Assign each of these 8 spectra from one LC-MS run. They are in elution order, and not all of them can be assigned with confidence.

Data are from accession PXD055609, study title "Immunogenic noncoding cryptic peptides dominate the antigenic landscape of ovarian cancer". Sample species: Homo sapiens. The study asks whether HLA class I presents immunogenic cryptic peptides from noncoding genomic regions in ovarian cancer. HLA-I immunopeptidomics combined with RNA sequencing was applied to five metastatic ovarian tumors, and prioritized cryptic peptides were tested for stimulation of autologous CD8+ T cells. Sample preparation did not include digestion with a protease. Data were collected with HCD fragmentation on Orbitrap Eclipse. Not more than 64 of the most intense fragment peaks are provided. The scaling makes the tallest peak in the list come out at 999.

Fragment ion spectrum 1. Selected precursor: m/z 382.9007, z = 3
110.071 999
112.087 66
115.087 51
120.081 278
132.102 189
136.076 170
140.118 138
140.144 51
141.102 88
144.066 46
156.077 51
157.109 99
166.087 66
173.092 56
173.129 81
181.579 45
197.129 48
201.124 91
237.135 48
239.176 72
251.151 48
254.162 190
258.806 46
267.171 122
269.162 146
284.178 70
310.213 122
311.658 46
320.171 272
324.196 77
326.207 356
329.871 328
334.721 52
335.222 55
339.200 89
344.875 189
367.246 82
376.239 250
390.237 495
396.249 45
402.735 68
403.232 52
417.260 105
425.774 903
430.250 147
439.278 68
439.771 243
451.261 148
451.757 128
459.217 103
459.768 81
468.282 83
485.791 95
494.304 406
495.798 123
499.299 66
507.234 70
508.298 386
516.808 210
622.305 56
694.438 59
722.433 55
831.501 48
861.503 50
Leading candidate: RPLQRQVHL
Match probability: 0.99
Monoisotopic mass: 1145.6782 Da
Error: +1.8 ppm
Explained intensity: 37%
Backbone bonds with an ion: 7 of 8
Protein match: Olfactomedin-like protein 2B (OLFML2B, Q68BL8)
Location: 277-285
Protein's organism: Homo sapiens
Peak identities: {"imm. H": 110.071, "imm. R-NH3": 112.087, "y1": 132.102, "b2-NH3": 237.135, "y2-H2O": 251.151, "b2": 254.162, "y2": 269.162, "b5^2": 326.207, "b3": 367.246, "b6^2": 390.237, "b7^2": 439.771, "y8^2": 495.798, "b8-H2O^2": 499.299, "b8^2": 508.298, "int PLQRQV": 722.433, "b7-NH3": 861.503}

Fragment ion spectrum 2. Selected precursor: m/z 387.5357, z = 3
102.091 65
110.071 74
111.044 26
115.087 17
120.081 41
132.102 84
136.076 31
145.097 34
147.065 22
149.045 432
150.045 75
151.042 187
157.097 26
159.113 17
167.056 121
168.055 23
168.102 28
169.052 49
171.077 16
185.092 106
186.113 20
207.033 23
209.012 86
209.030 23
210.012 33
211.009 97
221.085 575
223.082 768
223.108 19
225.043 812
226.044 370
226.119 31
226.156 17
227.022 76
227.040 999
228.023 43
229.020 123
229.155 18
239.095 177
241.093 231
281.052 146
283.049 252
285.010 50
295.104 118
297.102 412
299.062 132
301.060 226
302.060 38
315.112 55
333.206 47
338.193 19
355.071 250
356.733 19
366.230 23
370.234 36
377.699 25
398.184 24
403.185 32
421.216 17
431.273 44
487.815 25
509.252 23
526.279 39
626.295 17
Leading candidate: KPYHVESSTL
Match probability: 0.90
Monoisotopic mass: 1159.5873 Da
Error: -1.8 ppm
Explained intensity: 4%
Backbone bonds with an ion: 5 of 9
Protein match: Cyclin-dependent kinase-like 5 (CDKL5, O76039)
Location: 314-323
Protein's organism: Homo sapiens
Peak identities: {"imm. H": 110.071, "y1": 132.102, "imm. Y": 136.076, "b2": 226.156, "b6^2": 377.699, "b7^2": 421.216, "b4-NH3": 509.252, "b4": 526.279}

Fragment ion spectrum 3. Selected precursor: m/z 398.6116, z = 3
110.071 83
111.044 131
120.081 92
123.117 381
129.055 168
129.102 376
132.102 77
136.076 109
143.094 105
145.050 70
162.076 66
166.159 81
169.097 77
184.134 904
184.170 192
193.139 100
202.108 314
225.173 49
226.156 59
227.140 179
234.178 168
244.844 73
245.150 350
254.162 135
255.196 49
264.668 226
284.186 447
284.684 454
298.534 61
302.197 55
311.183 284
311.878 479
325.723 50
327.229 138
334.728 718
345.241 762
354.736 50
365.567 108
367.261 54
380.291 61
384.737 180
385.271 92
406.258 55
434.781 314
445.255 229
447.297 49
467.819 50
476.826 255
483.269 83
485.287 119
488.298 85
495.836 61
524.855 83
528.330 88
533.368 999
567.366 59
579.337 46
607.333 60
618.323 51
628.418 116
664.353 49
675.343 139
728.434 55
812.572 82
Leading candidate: KPRKAVRILL
Match probability: 0.90
Monoisotopic mass: 1192.8132 Da
Error: -0.2 ppm
Explained intensity: 11%
Backbone bonds with an ion: 4 of 9
Peak identities: {"y1": 132.102, "b2": 226.156, "y9-NH3^2": 524.855, "y9^2": 533.368, "y7": 812.572}

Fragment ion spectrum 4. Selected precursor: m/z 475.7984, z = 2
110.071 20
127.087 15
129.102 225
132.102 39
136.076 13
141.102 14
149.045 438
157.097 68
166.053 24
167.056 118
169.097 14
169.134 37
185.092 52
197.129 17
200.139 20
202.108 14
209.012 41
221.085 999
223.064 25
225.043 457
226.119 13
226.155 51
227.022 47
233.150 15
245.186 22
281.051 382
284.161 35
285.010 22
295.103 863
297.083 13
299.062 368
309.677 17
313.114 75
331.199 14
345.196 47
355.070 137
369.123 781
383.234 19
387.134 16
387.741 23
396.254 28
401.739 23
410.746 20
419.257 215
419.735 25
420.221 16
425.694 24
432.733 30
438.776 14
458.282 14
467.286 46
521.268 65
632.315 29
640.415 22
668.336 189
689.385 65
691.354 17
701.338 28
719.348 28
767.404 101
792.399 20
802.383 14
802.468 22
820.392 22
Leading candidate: GPRARPALL
Match probability: 0.90
Monoisotopic mass: 949.5821 Da
Error: +0.1 ppm
Explained intensity: 5%
Backbone bonds with an ion: 3 of 8
Protein match: Hereditary hemochromatosis protein (HFE, Q30201)
Location: 2-10
Protein's organism: Homo sapiens
Peak identities: {"a2": 127.087, "y1": 132.102, "y2": 245.186, "b6-NH3^2": 309.677, "b7-NH3^2": 345.196, "b8-NH3^2": 401.739, "y8-NH3^2": 438.776, "prec-NH3^2": 467.286, "y6": 640.415, "b7-NH3": 689.385, "b8-NH3": 802.468}

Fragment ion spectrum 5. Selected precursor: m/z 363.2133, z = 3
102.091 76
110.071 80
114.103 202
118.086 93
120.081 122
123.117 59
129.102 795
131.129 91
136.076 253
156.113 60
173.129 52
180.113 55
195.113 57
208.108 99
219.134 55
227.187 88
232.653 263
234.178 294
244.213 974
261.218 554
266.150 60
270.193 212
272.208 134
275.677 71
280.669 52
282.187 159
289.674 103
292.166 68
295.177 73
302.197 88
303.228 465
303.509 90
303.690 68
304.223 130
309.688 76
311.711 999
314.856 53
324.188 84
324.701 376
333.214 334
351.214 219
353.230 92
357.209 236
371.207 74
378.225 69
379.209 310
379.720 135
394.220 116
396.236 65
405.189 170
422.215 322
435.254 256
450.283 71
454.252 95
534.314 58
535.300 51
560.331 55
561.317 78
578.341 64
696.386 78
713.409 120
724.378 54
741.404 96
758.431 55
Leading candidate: PPPPNPIRSL
Match probability: 0.85
Could also be: another sequence or form (prob. 0.15)
Monoisotopic mass: 1086.6186 Da
Error: -0.5 ppm
Explained intensity: 7%
Backbone bonds with an ion: 3 of 9
Protein match: Shootin-1 (SHTN1, A0MZ66)
Location: 364-373
Protein's organism: Homo sapiens
Peak identities: {"b2": 195.113, "y2": 219.134, "b3": 292.166, "prec-H2O^3": 357.209, "b4-H2O": 371.207, "b8^2": 435.254}

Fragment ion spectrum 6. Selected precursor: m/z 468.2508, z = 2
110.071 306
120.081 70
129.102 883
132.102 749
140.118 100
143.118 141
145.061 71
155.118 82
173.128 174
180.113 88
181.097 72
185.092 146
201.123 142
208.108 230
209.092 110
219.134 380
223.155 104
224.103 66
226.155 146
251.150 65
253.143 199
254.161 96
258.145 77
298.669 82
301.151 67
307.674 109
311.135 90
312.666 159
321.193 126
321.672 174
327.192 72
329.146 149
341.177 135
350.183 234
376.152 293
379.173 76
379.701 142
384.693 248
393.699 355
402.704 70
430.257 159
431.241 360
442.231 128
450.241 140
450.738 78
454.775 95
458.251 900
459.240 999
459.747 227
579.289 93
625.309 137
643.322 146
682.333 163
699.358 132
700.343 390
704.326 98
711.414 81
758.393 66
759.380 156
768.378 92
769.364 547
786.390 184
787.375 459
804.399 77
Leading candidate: QPIHPSGSL
Match probability: 0.90
Monoisotopic mass: 934.4872 Da
Error: -0.2 ppm
Explained intensity: 54%
Backbone bonds with an ion: 2 of 8
Protein match: Chromodomain-helicase-DNA-binding protein 7 (CHD7, Q9P2D1)
Location: 365-373
Protein's organism: Homo sapiens
Peak identities: {"imm. H": 110.071, "y1": 132.102, "int SG": 145.061, "int PS": 185.092, "y2-H2O": 201.123, "b2-H2O": 208.108, "b2-NH3": 209.092, "y2": 219.134, "int IH-CO": 223.155, "int IH": 251.150, "y3-H2O": 258.145, "b3-H2O": 321.193, "b6-H2O^2": 321.672, "int PSGS": 329.146, "b7-H2O^2": 350.183, "int HPSG": 379.173, "b8-H2O^2": 393.699, "b8^2": 402.704, "y5-H2O": 442.231, "b4-H2O": 458.251, "prec-H2O^2": 459.240, "y6-H2O": 579.289, "b6-NH3": 643.322, "b7-H2O": 699.358, "b7-NH3": 700.343, "b8-H2O": 786.390, "b8-NH3": 787.375, "b8": 804.399}

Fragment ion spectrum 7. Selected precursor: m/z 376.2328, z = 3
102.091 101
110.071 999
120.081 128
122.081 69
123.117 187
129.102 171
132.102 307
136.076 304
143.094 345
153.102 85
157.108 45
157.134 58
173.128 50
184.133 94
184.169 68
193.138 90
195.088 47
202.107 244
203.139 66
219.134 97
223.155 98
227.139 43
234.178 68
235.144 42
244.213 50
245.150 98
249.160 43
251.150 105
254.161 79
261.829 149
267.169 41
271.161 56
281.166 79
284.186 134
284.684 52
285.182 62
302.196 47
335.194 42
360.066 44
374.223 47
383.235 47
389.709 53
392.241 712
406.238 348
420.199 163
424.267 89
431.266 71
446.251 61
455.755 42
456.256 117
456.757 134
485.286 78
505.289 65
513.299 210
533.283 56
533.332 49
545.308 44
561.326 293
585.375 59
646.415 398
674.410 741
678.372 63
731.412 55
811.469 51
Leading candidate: RPIGHLHLAL
Match probability: 0.99
Monoisotopic mass: 1125.6771 Da
Error: -0.5 ppm
Explained intensity: 39%
Backbone bonds with an ion: 7 of 9
Protein match: Chondroitin sulfate synthase 2 (CHPF, Q8IZ52)
Location: 172-181
Protein's organism: Homo sapiens
Peak identities: {"imm. H": 110.071, "y1": 132.102, "y2": 203.139, "b2": 254.161, "b5^2": 281.166, "b7^2": 406.238, "b4": 424.267, "a5": 533.332, "b5": 561.326, "a6": 646.415, "b6": 674.410, "b7": 811.469}

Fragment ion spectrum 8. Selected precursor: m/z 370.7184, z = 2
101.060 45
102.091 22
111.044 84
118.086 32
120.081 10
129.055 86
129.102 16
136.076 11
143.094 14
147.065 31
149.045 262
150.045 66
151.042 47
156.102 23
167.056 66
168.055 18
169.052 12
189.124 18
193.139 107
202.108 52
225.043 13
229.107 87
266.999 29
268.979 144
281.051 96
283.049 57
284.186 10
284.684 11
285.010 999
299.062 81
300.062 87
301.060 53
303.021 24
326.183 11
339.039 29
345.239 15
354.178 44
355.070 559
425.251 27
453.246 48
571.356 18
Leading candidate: VPAGGAVAV
Match probability: 0.65
Could also be: GAPQVVAV (prob. 0.10); QQPVVAV (prob. 0.10); another sequence or form (prob. 0.15)
Peak identities, assuming the first: {"y1": 118.086, "y2": 189.124, "a6": 425.251, "b6": 453.246}